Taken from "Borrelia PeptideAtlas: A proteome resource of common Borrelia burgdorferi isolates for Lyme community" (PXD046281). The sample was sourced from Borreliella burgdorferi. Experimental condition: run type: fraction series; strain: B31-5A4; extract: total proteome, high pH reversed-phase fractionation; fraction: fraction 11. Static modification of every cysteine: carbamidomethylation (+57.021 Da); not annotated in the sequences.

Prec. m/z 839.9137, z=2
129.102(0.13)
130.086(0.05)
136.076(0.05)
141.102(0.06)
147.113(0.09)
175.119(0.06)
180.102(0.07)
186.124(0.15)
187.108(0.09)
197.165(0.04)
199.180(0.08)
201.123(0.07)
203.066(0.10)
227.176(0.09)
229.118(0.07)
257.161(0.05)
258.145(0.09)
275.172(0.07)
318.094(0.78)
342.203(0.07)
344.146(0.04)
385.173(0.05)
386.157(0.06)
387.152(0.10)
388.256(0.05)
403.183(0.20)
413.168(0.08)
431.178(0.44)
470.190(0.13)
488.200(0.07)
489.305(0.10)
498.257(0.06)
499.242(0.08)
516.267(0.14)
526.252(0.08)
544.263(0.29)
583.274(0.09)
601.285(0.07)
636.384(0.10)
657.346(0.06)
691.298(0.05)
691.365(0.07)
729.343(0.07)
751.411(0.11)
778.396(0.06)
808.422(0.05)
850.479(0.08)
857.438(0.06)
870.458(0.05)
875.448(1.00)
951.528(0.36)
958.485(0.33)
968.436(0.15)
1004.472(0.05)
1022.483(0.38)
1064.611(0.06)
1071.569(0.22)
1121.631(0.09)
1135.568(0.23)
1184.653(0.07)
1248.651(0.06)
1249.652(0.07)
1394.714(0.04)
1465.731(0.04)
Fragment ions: {"129.102": "y(1)-H2O", "130.086": "y(1)-NH3", "147.113": "y(1)", "199.180": "internal LL-CO", "201.123": "internal DL-CO", "203.066": "b(2)", "227.176": "internal LL", "229.118": "internal DL", "257.161": "y(2)-H2O", "258.145": "y(2)-NH3", "275.172": "y(2)", "318.094": "b(3)", "342.203": "internal DLL", "344.146": "internal DDL", "387.152": "internal PSSD", "388.256": "y(3)", "403.183": "a(4)", "413.168": "b(4)-H2O", "431.178": "b(4)", "488.200": "internal PSSDT", "489.305": "y(4)", "516.267": "a(5)", "526.252": "b(5)-H2O", "544.263": "b(5)", "601.285": "internal PSSDTI", "657.346": "b(6)", "691.365": "y(6)", "778.396": "y(7)", "857.438": "y(8)-H2O", "875.448": "y(8)", "958.485": "y(9)-CH4SO", "1004.472": "y(9)-H2O", "1022.483": "y(9)", "1071.569": "y(10)-CH4SO", "1135.568": "y(10)", "1184.653": "y(11)-CH4SO", "1248.651": "y(11)", "1249.652": "y(11) M+1"}
Possible peptides:
  SDDLLIM(+15.99)PSSDTIQK	confident, 99%
Modifications: oxidation on M7; Elemental formula: C70H119N17O28S; Calculated monoisotopic mass: 1677.8131 Da; Share of listed intensity explained: 73%; Backbone bonds with an ion: 12 of 14